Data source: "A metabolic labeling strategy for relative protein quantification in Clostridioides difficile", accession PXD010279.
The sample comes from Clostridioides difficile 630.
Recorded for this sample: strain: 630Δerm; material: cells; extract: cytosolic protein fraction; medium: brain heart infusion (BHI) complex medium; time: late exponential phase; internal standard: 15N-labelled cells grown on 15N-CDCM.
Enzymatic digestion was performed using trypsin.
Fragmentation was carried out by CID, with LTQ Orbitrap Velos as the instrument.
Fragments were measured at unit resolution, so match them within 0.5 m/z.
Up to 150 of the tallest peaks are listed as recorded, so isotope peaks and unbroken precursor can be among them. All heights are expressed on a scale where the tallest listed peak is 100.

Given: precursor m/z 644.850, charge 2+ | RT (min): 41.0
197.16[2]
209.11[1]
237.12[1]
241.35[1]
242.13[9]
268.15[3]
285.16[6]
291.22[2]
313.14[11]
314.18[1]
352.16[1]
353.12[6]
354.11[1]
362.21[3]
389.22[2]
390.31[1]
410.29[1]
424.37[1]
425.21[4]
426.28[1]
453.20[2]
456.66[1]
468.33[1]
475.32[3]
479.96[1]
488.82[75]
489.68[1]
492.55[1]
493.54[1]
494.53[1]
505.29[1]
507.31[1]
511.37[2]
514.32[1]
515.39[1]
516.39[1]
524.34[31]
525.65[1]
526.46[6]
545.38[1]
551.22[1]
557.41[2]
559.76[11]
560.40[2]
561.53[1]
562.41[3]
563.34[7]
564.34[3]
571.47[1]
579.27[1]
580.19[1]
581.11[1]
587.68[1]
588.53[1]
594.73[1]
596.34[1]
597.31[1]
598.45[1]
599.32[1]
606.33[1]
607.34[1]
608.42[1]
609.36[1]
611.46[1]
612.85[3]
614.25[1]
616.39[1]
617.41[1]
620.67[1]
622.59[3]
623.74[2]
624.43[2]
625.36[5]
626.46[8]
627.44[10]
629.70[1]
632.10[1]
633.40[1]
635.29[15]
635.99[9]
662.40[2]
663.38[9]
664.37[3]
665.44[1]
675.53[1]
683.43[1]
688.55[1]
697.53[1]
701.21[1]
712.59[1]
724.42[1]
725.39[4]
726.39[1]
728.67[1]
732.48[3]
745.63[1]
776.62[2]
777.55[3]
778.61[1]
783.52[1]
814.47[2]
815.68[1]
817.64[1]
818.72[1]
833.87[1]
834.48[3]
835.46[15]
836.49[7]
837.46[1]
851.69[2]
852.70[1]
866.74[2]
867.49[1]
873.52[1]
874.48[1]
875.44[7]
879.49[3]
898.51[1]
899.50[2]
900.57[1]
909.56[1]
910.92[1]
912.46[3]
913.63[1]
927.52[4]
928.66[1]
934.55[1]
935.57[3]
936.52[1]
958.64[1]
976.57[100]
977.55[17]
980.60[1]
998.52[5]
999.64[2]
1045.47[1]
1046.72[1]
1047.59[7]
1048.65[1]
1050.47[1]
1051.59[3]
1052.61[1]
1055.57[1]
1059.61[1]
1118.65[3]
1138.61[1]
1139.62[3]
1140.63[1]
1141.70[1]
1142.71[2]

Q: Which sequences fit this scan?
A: GLAAPM(ox)GSILAGSK
Assignment confidence: 99%
Could also be: none close

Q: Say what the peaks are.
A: [(362.21, "y4"), (475.32, "y5"), (732.48, "y8"), (879.49, "y9"), (976.57, "y10"), (488.82, "y10²⁺"), (1047.59, "y11"), (524.34, "y11²⁺"), (1118.65, "y12"), (559.76, "y12²⁺"), (242.13, "b3"), (313.14, "b4"), (557.41, "b6"), (927.52, "b10"), (998.52, "b11"), (285.16, "a4"), (635.99, "parent-H2O²⁺"), (928.66, "b10+i"), (977.55, "y10+i"), (999.64, "b11+i"), (1048.65, "y11+i")]